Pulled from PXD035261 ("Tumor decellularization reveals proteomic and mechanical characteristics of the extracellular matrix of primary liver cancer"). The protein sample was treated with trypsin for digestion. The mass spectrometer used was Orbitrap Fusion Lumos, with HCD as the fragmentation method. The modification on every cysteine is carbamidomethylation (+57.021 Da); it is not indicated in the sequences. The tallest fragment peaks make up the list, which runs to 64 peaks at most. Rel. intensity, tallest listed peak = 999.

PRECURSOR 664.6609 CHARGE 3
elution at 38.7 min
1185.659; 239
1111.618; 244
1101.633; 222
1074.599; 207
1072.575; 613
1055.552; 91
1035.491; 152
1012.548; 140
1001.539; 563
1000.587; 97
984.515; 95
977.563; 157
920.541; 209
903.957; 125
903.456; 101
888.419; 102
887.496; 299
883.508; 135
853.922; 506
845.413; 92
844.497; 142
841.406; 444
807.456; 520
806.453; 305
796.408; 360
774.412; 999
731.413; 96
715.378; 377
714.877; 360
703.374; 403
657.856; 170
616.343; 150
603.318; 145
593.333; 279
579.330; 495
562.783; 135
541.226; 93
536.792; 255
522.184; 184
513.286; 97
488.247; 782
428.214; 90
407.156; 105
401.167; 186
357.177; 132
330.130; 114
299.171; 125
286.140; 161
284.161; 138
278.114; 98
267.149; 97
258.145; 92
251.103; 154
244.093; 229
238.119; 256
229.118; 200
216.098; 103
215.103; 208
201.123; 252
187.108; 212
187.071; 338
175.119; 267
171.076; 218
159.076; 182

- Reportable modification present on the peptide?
  No.

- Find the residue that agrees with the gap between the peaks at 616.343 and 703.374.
  The separation is 87.031, consistent with serine (S) at residue mass 87.032.

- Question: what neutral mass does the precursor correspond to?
  1990.961 Da [(m/z − 1.00728) × 3].

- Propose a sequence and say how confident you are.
  ADVDYNELANIASKPSER
Match probability: 99%

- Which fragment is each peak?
  - 159.08: a2
- 175.12: y1
- 187.07: b2
- 187.11: DV-CO internal
- 215.10: DV internal
- 216.10: NE-CO internal
- 244.09: NE internal
- 258.15: a3
- 278.11: YN internal
- 286.14: b3
- 299.17: LAN internal
- 330.13: DVD internal
- 357.18: NEL internal
- 401.17: b4
- 407.16: YNE internal
- 428.21: NELA internal
- 488.25: y4
- 522.18: DYNE internal
- 536.79: y10 2+
- 593.33: y11 2+
- 616.34: y5
- 657.86: y12 2+
- 703.37: y6
- 714.88: y13 2+
- 715.38: y13 2+ isotope
- 774.41: y7
- 796.41: y14 2+
- 845.41: y15-NH3 2+
- 853.92: y15 2+
- 887.50: y8
- 903.46: y16 2+
- 903.96: y16 2+ isotope
- 984.52: y9-NH3
- 1001.54: y9
- 1055.55: y10-NH3
- 1072.58: y10
- 1185.66: y11